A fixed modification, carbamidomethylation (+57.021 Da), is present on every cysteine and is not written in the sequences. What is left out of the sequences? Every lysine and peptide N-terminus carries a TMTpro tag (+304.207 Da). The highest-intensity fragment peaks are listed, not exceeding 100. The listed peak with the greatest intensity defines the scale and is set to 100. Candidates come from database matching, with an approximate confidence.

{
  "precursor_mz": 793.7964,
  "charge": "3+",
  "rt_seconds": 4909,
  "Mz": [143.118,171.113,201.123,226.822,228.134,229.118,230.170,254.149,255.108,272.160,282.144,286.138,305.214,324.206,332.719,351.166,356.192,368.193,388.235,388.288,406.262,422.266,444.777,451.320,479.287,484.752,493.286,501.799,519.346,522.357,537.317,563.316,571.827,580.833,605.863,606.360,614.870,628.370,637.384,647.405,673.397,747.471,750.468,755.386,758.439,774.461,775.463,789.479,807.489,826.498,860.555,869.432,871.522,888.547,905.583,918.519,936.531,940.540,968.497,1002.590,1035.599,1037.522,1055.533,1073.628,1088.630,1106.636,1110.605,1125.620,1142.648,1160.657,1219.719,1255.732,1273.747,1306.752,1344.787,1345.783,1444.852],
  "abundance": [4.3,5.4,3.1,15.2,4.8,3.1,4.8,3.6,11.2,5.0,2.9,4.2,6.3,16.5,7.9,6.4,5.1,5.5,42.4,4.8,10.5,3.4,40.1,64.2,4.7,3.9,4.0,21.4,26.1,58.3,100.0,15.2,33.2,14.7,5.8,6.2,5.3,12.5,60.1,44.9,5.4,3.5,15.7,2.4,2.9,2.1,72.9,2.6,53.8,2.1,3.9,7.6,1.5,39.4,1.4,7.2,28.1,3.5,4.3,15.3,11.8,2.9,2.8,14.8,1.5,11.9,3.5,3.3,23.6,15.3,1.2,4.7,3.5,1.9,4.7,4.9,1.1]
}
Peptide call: TLQQLNASIAVEGLDAK (confidence 99%)
Mods: only the fixed ones
Formula: C92[13C]14H181N23[15N]4O33
Calculated mass: 2378.3666 Da
Cleavages seen: 16 of 16
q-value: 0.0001
Order not shown by the fragments: none
Fragment assignments: 451.320 y1 | 522.357 y2 | 637.384 y3 | 750.468 y4 | 807.489 y5 | 936.531 y6 | 1035.599 y7 | 1106.636 y8 | 1219.719 y9 | 1306.752 y10 | 406.262 b1 | 519.346 b2 | 647.405 b3 | 775.463 b4 | 888.547 b5 | 1002.590 b6 | 1073.628 b7 | 1160.657 b8 | 1273.747 b9 | 1344.787 b10 | 789.479 y5-H2O | 918.519 y6-H2O | 1088.630 y8-H2O | 758.439 b4-NH3 | 871.522 b5-NH3 | 1142.648 b8-H2O | 1255.732 b9-H2O | 747.471 a4 | 860.555 a5 | 143.118 int AV-CO | 171.113 int AV | 201.123 int SI | 228.134 int LN | 229.118 int VE | 254.149 int ASI-H2O | 272.160 int ASI | 286.138 int VEG | 356.192 int QLN | 305.214 tag ion | 1345.783 b10 iso1
Another precursor seems to contribute: TYEGNVSITAVNFDLK (3+), giving 755.386 b4 | 826.498 y4 | 869.432 b5 | 940.540 y5 | 968.497 b6 | 1055.533 b7

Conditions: For digestion, trypsin was used. The mass spectrometer was Orbitrap Fusion Lumos.